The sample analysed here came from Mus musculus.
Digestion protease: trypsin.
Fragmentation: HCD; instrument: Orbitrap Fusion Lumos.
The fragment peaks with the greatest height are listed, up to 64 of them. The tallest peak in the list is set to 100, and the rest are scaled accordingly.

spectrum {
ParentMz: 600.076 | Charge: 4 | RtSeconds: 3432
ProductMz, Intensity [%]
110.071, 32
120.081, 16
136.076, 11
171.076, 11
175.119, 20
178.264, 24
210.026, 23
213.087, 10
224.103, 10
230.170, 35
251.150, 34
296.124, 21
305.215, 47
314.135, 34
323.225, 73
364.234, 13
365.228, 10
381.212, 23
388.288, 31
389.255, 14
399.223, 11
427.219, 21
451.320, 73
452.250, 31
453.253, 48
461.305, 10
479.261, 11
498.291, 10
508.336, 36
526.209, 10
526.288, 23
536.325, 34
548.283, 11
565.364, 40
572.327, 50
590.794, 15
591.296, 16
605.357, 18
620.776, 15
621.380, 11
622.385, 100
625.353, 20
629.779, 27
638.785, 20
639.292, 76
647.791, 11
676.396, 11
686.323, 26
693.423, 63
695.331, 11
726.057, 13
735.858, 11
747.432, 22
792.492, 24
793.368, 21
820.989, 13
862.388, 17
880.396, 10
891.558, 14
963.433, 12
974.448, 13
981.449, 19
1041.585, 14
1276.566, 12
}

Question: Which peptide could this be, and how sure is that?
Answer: {"IHLDC[Carbamidomethyl]PGSTPDTIVVVAGNK[TMTpro]": "near certain, 99%"}

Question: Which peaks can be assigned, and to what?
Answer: 622.385 = y3; 639.292 = b5; 451.320 = y1; 693.423 = y4; 305.215 = intact tag; 565.364 = y2; 251.150 = b2; 314.135 = int(TPD); 110.071 = immonium H; 792.492 = y5; 526.288 = int(PDTIV); 427.219 = int(PDTI); 296.124 = int(TPD-H2O); 793.368 = b7; 625.353 = int(PDTIVV); 638.785 = b12-H2O²⁺; 981.449 = b9; 605.357 = y3-NH3; 862.388 = b8-H2O; 891.558 = y6; 364.234 = b3; 963.433 = b9-H2O; 1276.566 = b12-H2O; 479.261 = b4; 647.791 = b12²⁺; 695.331 = b13-H2O²⁺; 676.396 = y4-NH3; 213.087 = int(PD); 526.209 = int(HLDC[Carbamidomethyl]); 880.396 = b8